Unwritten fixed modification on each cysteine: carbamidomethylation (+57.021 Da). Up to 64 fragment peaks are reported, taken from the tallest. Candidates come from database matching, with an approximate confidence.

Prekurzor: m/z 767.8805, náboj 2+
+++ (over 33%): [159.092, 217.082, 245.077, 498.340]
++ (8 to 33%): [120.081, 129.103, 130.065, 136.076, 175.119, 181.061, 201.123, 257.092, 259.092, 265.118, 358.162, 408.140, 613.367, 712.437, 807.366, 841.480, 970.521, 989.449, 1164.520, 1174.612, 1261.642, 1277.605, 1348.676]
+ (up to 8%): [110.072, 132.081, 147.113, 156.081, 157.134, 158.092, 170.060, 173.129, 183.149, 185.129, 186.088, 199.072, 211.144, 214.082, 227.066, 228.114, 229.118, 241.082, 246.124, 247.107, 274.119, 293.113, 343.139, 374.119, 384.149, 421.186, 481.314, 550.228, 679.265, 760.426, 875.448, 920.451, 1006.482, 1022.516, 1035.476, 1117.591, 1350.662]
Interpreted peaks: 175.119 y1, 498.340 y4, 613.367 y5, 712.437 y6, 841.480 y7, 970.521 y8, 1117.591 y9, 1174.612 y10, 1261.642 y11, 1348.676 y12, 274.119 b2, 158.092 y1-NH3, 481.314 y4-NH3, 343.139 b3-H2O, 246.124 a2, 183.149 internal-PL-CO, 201.123 internal-EV-CO, 211.144 internal-PL, 229.118 internal-EV, 241.082 internal-EE-H2O, 259.092 internal-EE, 358.162 internal-EEV, 120.081 immonium F, 159.092 immonium W
Ranking: {"WSSGFEEVDPLLR": "very high, 99%"}
Modified residues: none; Molecular formula: C70H103N17O22; Explained intensity: 49%; Backbone bonds with an ion: 10 of 12; Neutral mass: 1533.746 Da

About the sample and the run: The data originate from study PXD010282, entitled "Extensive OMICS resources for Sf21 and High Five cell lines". The study's record names Spodoptera frugiperda and Trichoplusia ni. Sample conditions: strain: Sf21; material: cells; extract: tryptic peptides, high pH reversed-phase prefractionated; method: MaxQuant Andromeda peak list, HCD FTMS. The digest was prepared with trypsin. The software merged each recognised isotope cluster into one peak at charge 1.